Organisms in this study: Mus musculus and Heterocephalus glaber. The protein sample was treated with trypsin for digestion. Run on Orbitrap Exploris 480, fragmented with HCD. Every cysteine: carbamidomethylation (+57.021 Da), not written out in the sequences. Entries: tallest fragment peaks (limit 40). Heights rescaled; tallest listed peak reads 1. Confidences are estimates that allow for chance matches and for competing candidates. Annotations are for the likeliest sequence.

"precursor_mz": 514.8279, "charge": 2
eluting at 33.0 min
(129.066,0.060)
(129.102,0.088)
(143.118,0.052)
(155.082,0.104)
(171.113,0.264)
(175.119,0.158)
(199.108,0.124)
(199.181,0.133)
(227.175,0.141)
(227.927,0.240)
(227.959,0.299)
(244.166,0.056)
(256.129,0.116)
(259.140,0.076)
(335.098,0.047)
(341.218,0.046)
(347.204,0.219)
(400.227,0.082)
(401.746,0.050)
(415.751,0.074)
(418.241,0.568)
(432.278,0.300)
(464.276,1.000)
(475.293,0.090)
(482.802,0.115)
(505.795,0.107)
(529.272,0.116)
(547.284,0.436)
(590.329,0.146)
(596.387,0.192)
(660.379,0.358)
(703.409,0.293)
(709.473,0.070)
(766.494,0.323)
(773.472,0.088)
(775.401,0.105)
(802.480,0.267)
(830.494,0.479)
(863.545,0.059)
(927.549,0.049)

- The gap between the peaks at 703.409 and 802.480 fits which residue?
  The spacing of 99.071 matches valine (V), whose residue mass is 99.068.

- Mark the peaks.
  175.119 is y1, 199.181 is a2, 227.175 is b2, 401.746 is y7++, 475.293 is y4, 590.329 is y5, 703.409 is y6, 802.480 is y7

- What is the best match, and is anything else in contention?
  LLVLDATKR [high, 99%]

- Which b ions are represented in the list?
  b2.

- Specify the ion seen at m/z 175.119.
  The peak at m/z 175.119 belongs to y1, i.e. the last residue (R), charge 1+.

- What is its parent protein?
  3-phosphoinositide-dependent protein kinase 1 (Pdpk1, Q9Z2A0, Mus musculus), residues 319 to 327; it is shared, with other genes numbering 3.

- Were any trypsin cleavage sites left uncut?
  1 found, after K8.